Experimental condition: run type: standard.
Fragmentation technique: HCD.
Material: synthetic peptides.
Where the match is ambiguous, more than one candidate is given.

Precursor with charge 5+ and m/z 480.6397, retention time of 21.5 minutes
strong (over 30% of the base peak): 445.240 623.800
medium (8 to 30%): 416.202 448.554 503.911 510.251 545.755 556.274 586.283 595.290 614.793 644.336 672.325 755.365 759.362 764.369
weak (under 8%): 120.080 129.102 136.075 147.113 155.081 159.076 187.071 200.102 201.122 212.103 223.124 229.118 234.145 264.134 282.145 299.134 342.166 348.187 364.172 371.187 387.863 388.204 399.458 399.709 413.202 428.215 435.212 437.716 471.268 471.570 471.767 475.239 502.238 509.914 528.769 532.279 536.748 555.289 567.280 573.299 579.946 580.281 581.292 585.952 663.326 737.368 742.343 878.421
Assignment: RQLSHDHESVGPPSLDAQPNSK (prob. 99%)
Modified residues: none; Elemental formula: C100H159N33O36; Calculated mass: 2398.1625 Da; Error: -0.2 ppm; Intensity explained: 85%; Order not fixed by the main ion series: R1-D6, P13-S14
Marked peaks: y1 at 147.11; y2 at 234.15; y3 at 348.19; y4 at 445.24; y4^2 at 223.12; y5 at 573.30; y6 at 644.34; y7 at 759.36; y10^2 at 528.77; b6 at 737.37; b7^2 at 437.72; b8^2 at 502.24; b9^2 at 545.76; b9^3 at 364.17; b10^2 at 595.29; b11^2 at 623.80; b11^3 at 416.20; b12^2 at 672.33; b12^3 at 448.55; b14^2 at 764.37; b14^3 at 509.91; b16^2 at 878.42; b16^3 at 585.95; y1-H2O at 129.10; y4-NH3 at 428.22; y5-H2O at 555.29; y5-NH3 at 556.27; y7-NH3 at 742.34; b9-H2O^2 at 536.75; b10-H2O^2 at 586.28; b11-H2O^2 at 614.79; b12-H2O^2 at 663.33; b14-H2O^2 at 755.37; GP internal at 155.08; DA-CO internal at 159.08; DA internal at 187.07; AQ internal at 200.10; LS internal at 201.12; PN internal at 212.10; LD internal at 229.12; PPS-H2O internal at 264.13; PPS internal at 282.15; PNS internal at 299.13; PSLD internal at 413.20; PPSLDA internal at 581.29; b14^3 13C at 510.25